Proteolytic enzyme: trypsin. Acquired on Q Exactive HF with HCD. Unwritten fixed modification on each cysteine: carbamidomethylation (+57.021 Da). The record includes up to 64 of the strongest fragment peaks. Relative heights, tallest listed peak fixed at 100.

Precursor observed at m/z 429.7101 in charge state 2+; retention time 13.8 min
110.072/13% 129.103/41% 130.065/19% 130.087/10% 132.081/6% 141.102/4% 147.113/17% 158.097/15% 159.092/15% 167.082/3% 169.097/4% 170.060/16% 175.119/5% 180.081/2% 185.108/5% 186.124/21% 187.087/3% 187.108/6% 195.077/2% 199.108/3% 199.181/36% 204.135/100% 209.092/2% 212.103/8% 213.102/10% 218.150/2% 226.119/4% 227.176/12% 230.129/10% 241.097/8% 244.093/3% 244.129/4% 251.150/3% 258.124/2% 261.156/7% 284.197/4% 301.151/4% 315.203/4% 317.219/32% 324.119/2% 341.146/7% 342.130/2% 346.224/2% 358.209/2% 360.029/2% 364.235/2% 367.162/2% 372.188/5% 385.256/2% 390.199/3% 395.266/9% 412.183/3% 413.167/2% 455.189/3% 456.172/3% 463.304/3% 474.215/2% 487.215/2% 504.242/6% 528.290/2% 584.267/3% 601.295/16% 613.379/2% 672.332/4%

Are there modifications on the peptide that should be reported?
None to report.

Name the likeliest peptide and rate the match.
WAPNENK, confident

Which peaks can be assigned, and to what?
y1-H2O (129.103) | y1-NH3 (130.087) | y1 (147.113) | imm W (159.092) | a2 (230.129) | y2-NH3 (244.129) | b2 (258.124) | y2 (261.156) | y5 2+ (301.151) | y3-H2O (372.188) | y3 (390.199) | y4-NH3 (487.215) | y4 (504.242) | y5-NH3 (584.267) | y5 (601.295) | y6 (672.332)

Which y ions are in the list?
y1, y2, y3, y4, y5 and y6.